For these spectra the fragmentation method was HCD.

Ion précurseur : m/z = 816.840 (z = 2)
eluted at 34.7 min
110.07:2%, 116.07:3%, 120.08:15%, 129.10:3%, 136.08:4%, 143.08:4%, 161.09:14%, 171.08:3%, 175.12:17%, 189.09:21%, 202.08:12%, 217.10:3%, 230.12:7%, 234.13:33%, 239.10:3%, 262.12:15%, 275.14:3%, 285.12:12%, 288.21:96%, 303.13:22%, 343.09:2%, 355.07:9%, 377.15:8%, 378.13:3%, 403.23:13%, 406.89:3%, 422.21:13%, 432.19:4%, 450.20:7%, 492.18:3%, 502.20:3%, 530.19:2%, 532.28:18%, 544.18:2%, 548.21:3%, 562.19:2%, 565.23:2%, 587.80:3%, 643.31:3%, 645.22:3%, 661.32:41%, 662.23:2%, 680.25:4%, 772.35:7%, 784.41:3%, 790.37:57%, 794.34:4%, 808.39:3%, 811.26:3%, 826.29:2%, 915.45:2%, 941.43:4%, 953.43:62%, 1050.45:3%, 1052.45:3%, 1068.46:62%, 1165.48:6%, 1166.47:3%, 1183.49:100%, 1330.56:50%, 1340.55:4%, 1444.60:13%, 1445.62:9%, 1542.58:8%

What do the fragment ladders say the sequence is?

The precursor appears at m/z 816.840 with charge 2+; its neutral mass is 1631.665 Da.

y ladder from the C-terminus, baseline water + proton = 19.018:
y1 175.12: +156.10 = R
y2 288.21: +113.09 = L/I
y3 403.23: +115.02 = D
y4 532.28: +129.05 = E
y5 661.32: +129.04 = E
y6 790.37: +129.05 = E
y7 953.43: +163.06 = Y
y8 1068.46: +115.03 = D
y9 1183.49: +115.03 = D
y10 1330.56: +147.07 = F
y11 1444.60: +114.04 = N
Going from the last y ion to the whole peptide (MH+): 188.07 = possibly G + M, or S + T

The b ladder begins at 1.007 (a proton) and is read from the N-terminus:
b2 189.09: +188.08 = possibly S + T
b3 303.13: +114.04 = N
b4 450.20: +147.07 = F
b5 565.23: +115.03 = D
b6 680.25: +115.02 = D

So far the sequence reads [188.08 Da]NFDDYEEEDLR, with masses in place of the unread parts. Each L may be isoleucine.

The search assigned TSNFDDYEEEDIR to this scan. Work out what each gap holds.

- TS: calculated 188.080, observed 188.08
The peptide's calculated mass is 1631.659 Da.

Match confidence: 99%
Annotated peaks:
* 1183.49 = y9
* 288.21 = y2
* 953.43 = y7
* 1068.46 = y8
* 790.37 = y6
* 1330.56 = y10
* 661.32 = y5
* 234.13 = internal-NF-CO
* 303.13 = b3
* 189.09 = b2
* 532.28 = y4
* 175.12 = y1
* 120.08 = imm F
* 262.12 = internal-NF
* 161.09 = a2
* 403.23 = y3
* 422.21 = a4
* 1444.60 = y11
* 285.12 = b3-H2O
* 202.08 = internal-SN
* 377.15 = internal-NFD
* 450.20 = b4
* 772.35 = y6-H2O
* 1165.48 = y9-H2O
* 136.08 = imm Y
* 432.19 = b4-H2O
* 680.25 = b6
* 171.08 = b2-H2O
* 643.31 = y5-H2O
* 548.21 = b5-NH3
* 1166.47 = y9-NH3
* 492.18 = internal-NFDD
* 378.13 = internal-FDD
* 1050.45 = y8-H2O
* 275.14 = a3
* 565.23 = b5
* 826.29 = b7-NH3